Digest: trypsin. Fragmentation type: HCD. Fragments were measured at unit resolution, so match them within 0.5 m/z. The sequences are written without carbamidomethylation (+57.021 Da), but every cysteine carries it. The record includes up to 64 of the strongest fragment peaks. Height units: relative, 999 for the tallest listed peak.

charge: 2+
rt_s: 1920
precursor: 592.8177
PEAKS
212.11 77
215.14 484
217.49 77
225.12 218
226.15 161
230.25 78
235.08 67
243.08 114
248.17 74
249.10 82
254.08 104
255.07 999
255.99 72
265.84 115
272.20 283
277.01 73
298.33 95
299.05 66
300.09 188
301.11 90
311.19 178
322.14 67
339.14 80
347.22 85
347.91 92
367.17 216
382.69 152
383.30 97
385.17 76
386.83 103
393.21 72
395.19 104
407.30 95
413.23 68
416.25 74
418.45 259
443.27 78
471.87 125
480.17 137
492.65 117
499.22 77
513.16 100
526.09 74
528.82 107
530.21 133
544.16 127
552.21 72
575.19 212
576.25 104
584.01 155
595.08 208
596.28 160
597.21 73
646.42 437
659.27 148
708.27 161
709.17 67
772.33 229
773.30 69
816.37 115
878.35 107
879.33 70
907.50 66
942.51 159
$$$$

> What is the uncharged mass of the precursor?
M = (m/z − 1.00728) × 2 = 1183.621 Da.

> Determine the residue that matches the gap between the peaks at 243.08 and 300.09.
Measured gap 57.01 versus residue mass 57.02: a match to glycine (G).

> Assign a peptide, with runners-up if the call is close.
ELGIIDHM(ox)IK
Probability correct: 0.90
Competing matches: none

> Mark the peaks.
| m/z | ion |
|---|---|
| 215.14 | a(2) |
| 225.12 | b(2)-H2O |
| 243.08 | b(2) |
| 272.20 | a(3) |
| 300.09 | b(3) |
| 385.17 | a(4) |
| 386.83 | y(6)^2 |
| 395.19 | b(4)-H2O |
| 407.30 | y(3) |
| 413.23 | b(4) |
| 443.27 | y(7)^2 |
| 471.87 | y(8)^2 |
| 544.16 | y(4) |
| 584.01 | precursor-H2O^2 |
| 659.27 | y(5) |
| 772.33 | y(6) |
| 773.30 | y(6) iso1 |
| 907.50 | b(8)-H2O |
| 942.51 | y(8) |